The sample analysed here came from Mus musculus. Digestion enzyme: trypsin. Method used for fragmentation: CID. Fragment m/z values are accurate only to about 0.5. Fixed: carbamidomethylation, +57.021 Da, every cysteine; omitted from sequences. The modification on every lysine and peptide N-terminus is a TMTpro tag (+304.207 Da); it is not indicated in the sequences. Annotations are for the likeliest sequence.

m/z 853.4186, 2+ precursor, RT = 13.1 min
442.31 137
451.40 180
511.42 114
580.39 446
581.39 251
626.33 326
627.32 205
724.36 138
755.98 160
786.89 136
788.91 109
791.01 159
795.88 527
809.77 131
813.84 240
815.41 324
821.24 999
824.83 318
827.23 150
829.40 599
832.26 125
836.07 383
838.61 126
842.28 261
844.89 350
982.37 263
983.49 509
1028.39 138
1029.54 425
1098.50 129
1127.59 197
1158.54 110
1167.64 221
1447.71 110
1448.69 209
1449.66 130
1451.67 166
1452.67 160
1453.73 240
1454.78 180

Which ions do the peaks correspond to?
| m/z | ion |
|---|---|
| 451.40 | y1 |
| 580.39 | y2 |
| 982.37 | y6 |
| 442.31 | b1 |
| 724.36 | b3 |
| 511.42 | b2-H3PO4 |
| 626.33 | b3-H3PO4 |
| 1028.39 | b7-H3PO4 |
| 1098.50 | a7 |
| 844.89 | precursor-H2O++ |

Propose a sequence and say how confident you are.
{"HS[Phospho]DSSLDEK": "high"}

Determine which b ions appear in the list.
b1 and b3.

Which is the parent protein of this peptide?
Rho guanine nucleotide exchange factor 16 (Arhgef16, Q3U5C8), residues 5 to 13.